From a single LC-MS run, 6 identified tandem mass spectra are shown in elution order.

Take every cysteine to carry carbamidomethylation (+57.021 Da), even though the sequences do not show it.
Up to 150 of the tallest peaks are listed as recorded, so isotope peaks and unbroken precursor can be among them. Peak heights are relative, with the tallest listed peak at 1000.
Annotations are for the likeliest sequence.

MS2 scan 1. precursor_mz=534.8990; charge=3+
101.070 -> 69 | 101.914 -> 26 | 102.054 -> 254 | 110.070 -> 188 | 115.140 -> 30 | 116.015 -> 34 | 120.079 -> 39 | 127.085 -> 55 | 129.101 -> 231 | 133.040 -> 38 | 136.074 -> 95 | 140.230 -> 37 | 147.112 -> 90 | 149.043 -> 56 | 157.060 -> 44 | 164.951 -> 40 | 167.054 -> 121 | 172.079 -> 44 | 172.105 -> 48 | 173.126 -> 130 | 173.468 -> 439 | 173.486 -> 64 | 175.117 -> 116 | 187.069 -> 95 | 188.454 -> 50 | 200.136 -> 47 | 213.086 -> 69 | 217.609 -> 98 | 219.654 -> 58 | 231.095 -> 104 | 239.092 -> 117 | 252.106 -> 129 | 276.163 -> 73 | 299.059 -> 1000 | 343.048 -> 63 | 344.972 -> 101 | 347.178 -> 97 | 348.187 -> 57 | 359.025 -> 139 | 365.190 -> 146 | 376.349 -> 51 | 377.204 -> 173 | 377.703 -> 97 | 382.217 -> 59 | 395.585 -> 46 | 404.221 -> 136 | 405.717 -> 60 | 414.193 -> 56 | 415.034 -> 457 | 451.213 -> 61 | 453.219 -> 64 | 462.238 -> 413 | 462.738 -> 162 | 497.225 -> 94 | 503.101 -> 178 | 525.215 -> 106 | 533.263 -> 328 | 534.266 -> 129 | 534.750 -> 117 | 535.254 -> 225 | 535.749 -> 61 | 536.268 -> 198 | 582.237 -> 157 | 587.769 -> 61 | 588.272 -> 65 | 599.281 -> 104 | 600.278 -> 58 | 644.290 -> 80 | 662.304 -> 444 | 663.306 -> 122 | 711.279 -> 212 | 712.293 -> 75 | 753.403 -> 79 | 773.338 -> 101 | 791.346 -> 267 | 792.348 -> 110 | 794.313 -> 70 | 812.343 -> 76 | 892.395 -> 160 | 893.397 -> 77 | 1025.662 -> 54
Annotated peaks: 175.117 is y1 +R; 276.163 is y2 +T; 404.221 is y3 +Q; 533.263 is y4 +E; 662.304 is y5 +E; 791.346 is y6 +E; 892.395 is y7 +T; 252.106 is b2 +HN; 365.190 is b3 +L; 525.215 is b4 +C; 582.237 is b5 +G; 711.279 is b6 +E; 644.290 is y5-H2O; 773.338 is y6-H2O; 347.178 is b3-H2O; 794.313 is b7-H2O; 497.225 is a4; 101.070 is imm Q; 102.054 is imm E; 110.070 is imm H; 133.040 is imm C(cam); 534.266 is y4 M+1; 663.306 is y5 M+1; 792.348 is y6 M+1; 893.397 is y7 M+1
Best hit: HNLCGETEEEQTR
Certainty: 0.99

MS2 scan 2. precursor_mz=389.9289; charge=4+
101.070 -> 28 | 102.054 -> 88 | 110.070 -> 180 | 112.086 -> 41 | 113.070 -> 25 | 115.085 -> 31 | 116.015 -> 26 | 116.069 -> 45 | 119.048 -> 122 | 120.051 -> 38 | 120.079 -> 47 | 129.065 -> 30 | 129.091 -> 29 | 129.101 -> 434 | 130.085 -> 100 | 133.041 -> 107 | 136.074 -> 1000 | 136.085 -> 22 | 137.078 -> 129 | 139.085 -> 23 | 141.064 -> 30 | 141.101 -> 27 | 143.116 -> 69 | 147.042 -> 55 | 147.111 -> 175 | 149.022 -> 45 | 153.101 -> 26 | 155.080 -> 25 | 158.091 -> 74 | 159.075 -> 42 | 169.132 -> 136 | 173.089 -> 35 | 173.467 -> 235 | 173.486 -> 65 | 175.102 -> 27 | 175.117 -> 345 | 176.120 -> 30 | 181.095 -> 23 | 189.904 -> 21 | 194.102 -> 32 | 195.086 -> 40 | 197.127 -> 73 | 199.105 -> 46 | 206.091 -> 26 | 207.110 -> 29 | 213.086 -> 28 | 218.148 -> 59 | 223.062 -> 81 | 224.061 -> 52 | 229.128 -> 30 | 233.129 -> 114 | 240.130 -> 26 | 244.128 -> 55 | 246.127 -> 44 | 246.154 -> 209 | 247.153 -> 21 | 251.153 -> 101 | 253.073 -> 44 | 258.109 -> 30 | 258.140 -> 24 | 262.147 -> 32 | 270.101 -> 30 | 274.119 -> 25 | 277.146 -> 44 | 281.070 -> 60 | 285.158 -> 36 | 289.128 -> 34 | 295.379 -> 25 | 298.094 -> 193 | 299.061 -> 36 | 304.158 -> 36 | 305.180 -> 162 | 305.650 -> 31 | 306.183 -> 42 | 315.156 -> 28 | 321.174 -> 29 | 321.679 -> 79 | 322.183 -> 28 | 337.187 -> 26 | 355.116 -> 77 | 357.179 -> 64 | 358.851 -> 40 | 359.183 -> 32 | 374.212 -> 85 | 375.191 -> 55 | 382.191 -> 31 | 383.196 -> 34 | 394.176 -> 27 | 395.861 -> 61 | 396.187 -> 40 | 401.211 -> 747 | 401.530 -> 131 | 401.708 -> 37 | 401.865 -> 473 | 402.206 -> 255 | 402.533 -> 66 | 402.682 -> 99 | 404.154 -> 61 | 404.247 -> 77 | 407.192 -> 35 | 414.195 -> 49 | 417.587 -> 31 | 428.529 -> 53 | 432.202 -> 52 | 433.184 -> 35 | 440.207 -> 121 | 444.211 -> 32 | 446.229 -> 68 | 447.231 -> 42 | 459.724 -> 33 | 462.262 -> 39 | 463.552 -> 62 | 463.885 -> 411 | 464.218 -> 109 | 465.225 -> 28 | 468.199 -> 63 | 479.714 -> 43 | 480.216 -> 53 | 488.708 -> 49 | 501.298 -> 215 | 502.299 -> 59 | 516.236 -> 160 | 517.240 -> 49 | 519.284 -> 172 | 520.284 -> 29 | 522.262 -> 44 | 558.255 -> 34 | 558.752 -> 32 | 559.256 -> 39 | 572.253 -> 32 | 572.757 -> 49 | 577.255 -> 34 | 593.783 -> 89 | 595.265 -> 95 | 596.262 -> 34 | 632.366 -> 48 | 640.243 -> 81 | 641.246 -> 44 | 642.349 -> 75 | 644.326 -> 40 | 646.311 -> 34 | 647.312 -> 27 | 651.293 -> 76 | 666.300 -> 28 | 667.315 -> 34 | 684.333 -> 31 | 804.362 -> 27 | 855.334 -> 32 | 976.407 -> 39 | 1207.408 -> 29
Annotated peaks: 175.117 is y1 +R; 304.158 is y2 +E; 401.211 is y3 +P; 516.236 is y4 +D; 644.326 is y5 +K; 804.362 is y6 +C; 402.682 is y6++; 976.407 is y8 +GD; 488.708 is y8++; 428.529 is y11+++ +HGI; 274.119 is b2 +IC; 206.091 is b3++ +H; 468.199 is b4 +G; 158.091 is y1-NH3; 383.196 is y3-H2O; 394.176 is y6-NH3++; 246.127 is a2; 440.207 is a4; 102.054 is imm E; 110.070 is imm H; 112.086 is imm R-NH3; 133.041 is imm C(cam); 176.120 is y1 M+1; 517.240 is y4 M+1
Best hit: ICHGIGDCKDPER
Certainty: 0.99

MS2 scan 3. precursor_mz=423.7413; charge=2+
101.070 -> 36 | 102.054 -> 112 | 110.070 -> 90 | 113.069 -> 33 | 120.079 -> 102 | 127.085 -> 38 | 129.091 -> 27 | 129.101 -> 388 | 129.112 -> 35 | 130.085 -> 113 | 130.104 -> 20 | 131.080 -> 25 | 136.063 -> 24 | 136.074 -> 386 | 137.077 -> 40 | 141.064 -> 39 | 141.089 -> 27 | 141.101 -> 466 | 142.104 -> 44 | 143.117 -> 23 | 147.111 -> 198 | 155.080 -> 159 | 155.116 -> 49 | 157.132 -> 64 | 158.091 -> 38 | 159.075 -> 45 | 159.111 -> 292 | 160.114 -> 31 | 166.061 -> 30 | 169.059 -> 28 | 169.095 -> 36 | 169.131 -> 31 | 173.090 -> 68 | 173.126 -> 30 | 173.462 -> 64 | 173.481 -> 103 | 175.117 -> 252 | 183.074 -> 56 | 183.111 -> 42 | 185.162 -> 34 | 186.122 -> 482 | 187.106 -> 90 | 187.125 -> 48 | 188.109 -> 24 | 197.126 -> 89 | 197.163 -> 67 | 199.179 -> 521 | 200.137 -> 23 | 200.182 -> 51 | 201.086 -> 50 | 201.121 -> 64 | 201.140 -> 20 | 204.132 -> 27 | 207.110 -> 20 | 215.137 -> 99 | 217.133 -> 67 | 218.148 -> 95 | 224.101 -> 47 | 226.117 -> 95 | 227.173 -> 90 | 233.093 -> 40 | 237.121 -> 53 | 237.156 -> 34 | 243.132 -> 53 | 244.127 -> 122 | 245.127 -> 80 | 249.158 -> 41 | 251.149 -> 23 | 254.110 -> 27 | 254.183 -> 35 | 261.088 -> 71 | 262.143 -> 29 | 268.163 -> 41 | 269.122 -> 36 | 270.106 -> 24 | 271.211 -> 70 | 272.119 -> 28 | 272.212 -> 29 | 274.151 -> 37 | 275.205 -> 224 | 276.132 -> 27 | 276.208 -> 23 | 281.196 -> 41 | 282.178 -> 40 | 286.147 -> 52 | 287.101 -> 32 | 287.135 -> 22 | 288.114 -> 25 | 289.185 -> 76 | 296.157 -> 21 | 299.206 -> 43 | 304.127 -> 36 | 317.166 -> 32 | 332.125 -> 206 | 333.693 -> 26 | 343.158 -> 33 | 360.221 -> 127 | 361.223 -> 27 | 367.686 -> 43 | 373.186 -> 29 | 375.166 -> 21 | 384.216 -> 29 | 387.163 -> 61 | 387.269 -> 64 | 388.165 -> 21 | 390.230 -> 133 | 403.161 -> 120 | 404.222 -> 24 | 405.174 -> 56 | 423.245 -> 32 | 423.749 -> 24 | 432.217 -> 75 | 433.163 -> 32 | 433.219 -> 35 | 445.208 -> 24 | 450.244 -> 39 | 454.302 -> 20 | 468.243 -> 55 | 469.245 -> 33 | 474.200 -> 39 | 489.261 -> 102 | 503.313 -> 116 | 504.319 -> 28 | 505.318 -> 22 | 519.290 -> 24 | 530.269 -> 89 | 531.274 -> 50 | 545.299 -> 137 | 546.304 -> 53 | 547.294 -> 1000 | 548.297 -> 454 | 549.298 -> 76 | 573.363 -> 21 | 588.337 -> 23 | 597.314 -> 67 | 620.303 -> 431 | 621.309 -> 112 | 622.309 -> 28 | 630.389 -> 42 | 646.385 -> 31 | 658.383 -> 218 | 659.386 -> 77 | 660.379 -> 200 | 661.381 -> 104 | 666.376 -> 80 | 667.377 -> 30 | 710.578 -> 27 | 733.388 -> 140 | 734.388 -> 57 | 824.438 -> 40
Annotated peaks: 147.111 is y1 +K; 218.148 is y2 +A; 289.185 is y3 +A; 360.221 is y4 +A; 489.261 is y5 +E; 620.303 is y6 +M; 733.388 is y7 +I; 227.173 is b2 +II; 129.101 is y1-H2O; 130.085 is y1-NH3; 200.137 is y2-H2O; 201.121 is y2-NH3; 199.179 is a2; 102.054 is imm E; 130.104 is y1-H2O M+1; 200.182 is a2 M+1; 361.223 is y4 M+1; 621.309 is y6 M+1; 622.309 is y6 M+2; 734.388 is y7 M+1
Best hit: IIMEAAAK
Certainty: 0.99
Further peaks fit a co-eluting peptide: EAIEGTYIDKK, charge 3, m/z 422.89; its peaks: 201.086 is b2; 275.205 is y2; 390.230 is y3; 503.313 is y4; 666.376 is y5; 824.438 is y7

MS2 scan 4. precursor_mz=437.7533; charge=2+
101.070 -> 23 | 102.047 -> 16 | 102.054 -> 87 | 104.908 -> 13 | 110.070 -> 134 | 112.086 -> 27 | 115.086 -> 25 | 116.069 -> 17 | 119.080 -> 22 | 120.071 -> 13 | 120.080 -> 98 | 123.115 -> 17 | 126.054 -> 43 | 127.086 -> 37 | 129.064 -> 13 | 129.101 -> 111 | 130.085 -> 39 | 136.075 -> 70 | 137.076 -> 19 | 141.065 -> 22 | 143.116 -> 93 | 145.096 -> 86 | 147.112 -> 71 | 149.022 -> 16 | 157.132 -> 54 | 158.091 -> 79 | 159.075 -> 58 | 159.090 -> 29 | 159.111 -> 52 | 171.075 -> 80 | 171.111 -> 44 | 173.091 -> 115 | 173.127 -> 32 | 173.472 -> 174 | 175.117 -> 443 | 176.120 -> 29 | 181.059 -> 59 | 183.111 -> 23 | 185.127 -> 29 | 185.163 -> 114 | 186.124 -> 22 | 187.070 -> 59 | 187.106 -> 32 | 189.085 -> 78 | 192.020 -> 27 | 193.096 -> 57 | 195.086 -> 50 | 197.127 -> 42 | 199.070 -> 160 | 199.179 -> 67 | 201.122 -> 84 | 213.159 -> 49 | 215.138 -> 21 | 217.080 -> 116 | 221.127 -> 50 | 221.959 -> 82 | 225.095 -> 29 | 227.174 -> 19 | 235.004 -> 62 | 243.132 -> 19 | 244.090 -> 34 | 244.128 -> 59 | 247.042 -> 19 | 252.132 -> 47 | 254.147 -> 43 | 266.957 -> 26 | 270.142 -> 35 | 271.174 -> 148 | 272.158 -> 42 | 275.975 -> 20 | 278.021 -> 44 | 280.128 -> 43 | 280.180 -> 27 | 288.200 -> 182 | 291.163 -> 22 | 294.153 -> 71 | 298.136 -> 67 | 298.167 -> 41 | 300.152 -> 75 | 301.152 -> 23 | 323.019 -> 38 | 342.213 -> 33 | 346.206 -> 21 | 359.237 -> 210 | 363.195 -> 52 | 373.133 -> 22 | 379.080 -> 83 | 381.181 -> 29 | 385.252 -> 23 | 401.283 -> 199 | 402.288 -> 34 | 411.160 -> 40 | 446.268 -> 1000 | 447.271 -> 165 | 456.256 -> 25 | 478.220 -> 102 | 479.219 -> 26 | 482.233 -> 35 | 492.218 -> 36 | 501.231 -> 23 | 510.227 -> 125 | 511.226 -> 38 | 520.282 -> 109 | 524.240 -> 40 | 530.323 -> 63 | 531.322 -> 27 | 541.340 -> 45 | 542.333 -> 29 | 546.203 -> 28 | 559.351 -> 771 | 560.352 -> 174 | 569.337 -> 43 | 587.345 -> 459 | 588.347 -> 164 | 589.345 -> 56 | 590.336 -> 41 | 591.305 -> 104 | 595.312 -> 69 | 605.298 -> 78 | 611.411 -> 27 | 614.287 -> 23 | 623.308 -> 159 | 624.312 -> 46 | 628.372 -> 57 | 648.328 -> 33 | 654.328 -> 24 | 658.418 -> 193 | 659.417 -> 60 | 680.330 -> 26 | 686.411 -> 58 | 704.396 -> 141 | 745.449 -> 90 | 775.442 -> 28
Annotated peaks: 175.117 is y1 +R; 288.200 is y2 +I; 359.237 is y3 +A; 446.268 is y4 +S; 559.351 is y5 +L; 280.180 is y5++; 658.418 is y6 +V; 745.449 is y7 +S; 217.080 is b2 +ES; 158.091 is y1-NH3; 271.174 is y2-NH3; 342.213 is y3-NH3; 541.340 is y5-H2O; 199.070 is b2-H2O; 298.136 is b3-H2O; 102.054 is a1; 189.085 is a2; 141.065 is int SA-H2O; 157.132 is int AI-CO; 159.075 is int SA; 159.111 is int SV-CO; 173.127 is int LS-CO; 183.111 is int LS-H2O; 185.127 is int AI; 185.163 is int VL-CO; 187.106 is int SV; 201.122 is int LS; 213.159 is int VL; 254.147 is int LSA-H2O; 272.158 is int LSA; 112.086 is imm R-NH3; 176.120 is y1 M+1; 447.271 is y4 M+1; 560.352 is y5 M+1; 659.417 is y6 M+1
Best hit: ESVLSAIR
Certainty: 0.99

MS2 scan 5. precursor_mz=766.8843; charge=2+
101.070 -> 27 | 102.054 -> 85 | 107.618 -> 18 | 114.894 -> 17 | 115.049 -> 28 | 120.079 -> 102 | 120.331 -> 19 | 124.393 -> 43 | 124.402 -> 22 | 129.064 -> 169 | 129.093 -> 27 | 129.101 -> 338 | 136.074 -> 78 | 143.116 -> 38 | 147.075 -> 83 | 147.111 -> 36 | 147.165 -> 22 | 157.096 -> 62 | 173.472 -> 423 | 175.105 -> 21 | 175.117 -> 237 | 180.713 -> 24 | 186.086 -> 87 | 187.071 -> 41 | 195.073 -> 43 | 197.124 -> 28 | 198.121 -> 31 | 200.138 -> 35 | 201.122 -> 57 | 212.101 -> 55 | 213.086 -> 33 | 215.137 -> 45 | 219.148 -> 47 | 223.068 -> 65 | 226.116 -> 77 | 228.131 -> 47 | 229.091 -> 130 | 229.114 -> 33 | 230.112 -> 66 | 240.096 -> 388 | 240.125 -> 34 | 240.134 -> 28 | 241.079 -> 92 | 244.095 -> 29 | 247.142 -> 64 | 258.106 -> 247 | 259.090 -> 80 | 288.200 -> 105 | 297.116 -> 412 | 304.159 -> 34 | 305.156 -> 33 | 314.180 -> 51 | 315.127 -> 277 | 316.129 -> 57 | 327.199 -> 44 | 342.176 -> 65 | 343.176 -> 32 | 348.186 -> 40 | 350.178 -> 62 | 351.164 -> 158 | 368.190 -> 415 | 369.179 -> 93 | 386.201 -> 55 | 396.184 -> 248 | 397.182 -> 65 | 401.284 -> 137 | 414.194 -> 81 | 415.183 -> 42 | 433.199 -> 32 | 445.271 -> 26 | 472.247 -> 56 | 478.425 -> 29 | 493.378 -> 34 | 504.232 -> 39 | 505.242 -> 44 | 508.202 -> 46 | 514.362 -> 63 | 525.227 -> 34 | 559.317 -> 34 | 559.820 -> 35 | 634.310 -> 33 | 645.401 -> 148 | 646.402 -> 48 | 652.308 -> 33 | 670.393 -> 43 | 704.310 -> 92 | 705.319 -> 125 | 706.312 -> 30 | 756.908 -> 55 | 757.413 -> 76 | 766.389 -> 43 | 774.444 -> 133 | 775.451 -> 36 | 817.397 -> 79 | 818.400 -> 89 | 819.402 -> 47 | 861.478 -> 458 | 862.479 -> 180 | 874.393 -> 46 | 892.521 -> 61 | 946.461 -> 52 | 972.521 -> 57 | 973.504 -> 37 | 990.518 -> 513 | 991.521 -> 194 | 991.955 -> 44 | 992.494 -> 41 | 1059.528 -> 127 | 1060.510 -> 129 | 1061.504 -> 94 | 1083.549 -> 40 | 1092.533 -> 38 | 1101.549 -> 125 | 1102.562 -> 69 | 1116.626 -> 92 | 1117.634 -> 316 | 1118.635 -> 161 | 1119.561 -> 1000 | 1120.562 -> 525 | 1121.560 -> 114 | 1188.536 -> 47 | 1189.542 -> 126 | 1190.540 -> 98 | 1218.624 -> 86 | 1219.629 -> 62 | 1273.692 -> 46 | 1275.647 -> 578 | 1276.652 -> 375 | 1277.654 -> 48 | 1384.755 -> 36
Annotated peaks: 175.117 is y1 +R; 288.200 is y2 +L; 401.284 is y3 +L; 514.362 is y4 +L; 645.401 is y5 +M; 774.444 is y6 +E; 861.478 is y7 +S; 990.518 is y8 +E; 1119.561 is y9 +E; 1218.624 is y10 +V; 1275.647 is y11 +G; 258.106 is b2 +EQ; 315.127 is b3 +G; 414.194 is b4 +V; 757.413 is y6-NH3; 1101.549 is y9-H2O; 240.096 is b2-H2O; 241.079 is b2-NH3; 297.116 is b3-H2O; 396.184 is b4-H2O; 525.227 is b5-H2O; 102.054 is a1; 230.112 is a2; 386.201 is a4; 129.101 is int GV-CO; 157.096 is int GV; 186.086 is int QG; 201.122 is int VE-CO; 229.114 is int VE; 259.090 is int EE; 101.070 is imm Q; 316.129 is b3 M+1; 646.402 is y5 M+1; 775.451 is y6 M+1; 862.479 is y7 M+1; 991.521 is y8 M+1; 1102.562 is y9-H2O M+1; 1120.562 is y9 M+1; 1121.560 is y9 M+2; 1219.629 is y10 M+1; 1276.652 is y11 M+1; 1277.654 is y11 M+2
Best hit: EQGVEESEMLLLR
Certainty: 0.99

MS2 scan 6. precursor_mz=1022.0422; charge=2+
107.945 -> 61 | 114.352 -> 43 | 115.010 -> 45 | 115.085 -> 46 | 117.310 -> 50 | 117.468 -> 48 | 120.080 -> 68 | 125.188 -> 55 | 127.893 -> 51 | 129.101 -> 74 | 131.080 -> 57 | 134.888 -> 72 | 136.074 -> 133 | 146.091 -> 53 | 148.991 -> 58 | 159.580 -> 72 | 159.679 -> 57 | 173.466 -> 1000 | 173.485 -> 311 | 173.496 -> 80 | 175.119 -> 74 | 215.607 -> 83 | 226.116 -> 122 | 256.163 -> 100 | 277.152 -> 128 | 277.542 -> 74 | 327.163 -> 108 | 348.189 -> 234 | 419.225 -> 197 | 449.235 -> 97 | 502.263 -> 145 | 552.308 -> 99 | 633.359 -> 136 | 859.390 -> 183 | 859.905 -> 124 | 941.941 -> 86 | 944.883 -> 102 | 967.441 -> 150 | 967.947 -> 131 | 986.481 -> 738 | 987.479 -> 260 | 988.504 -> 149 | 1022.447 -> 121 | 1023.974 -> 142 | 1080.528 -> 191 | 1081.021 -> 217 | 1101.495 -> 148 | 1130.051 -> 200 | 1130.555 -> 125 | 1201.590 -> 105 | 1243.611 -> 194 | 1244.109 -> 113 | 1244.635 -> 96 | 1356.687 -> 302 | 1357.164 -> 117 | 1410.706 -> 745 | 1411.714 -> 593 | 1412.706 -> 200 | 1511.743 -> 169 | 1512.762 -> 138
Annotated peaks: 175.119 is y1 +R; 986.481 is y8; 1101.495 is y9 +D; 1410.706 is y12 +PIV; 1511.743 is y13 +T; 277.152 is b2 +YL; 348.189 is b3 +A; 419.225 is b4 +A; 633.359 is b6 +LT; 256.163 is int LAA; 136.074 is imm Y; 987.479 is y8 M+1; 1411.714 is y12 M+1; 1412.706 is y12 M+2
Best hit: YLAALTPIVDPEELNQTR
Certainty: 0.90

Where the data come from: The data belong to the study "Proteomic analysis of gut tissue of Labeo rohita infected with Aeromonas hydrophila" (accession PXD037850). Biological source: Labeo rohita. Recorded for this sample: material: intestine tissue; treatment: vehicle (PBS injection); time: 48 hours post infection. Digestion enzyme: trypsin. Spectra were acquired by HCD fragmentation; the instrument was Orbitrap Fusion.